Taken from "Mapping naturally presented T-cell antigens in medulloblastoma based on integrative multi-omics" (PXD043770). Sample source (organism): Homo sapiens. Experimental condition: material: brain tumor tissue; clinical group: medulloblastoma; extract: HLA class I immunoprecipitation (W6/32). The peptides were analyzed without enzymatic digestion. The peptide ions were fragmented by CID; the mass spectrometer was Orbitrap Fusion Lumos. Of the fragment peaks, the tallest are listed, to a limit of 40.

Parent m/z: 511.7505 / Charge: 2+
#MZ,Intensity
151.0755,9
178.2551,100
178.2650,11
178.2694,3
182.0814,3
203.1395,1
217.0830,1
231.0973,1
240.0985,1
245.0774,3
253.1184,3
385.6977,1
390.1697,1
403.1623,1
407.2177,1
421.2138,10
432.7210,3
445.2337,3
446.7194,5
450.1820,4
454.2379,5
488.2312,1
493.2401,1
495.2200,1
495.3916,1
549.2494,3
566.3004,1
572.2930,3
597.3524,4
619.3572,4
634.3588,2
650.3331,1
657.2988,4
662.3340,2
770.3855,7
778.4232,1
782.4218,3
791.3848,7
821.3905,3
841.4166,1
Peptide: DEKFHIAY [0.99]
PTMs: none
Theoretical neutral mass: 1021.4869 Da
Error: -0.4 ppm
Bonds covered: 6 of 7
Protein: Sestrin-1 (SESN1, Q9Y6P5)
Residues: 376-383
Neutral mass: 1021.486 Da
Stretches of unproven order: F4-H5
Peaks accounted for:
421.21,b(7)++
770.39,b(6)
454.24,y(7)++
657.30,b(5)
445.23,y(7)-H2O++
182.08,y(1)
253.12,y(2)
245.08,b(2)
778.42,y(6)
385.70,b(6)++
217.08,a(2)
841.42,b(7)
650.33,y(5)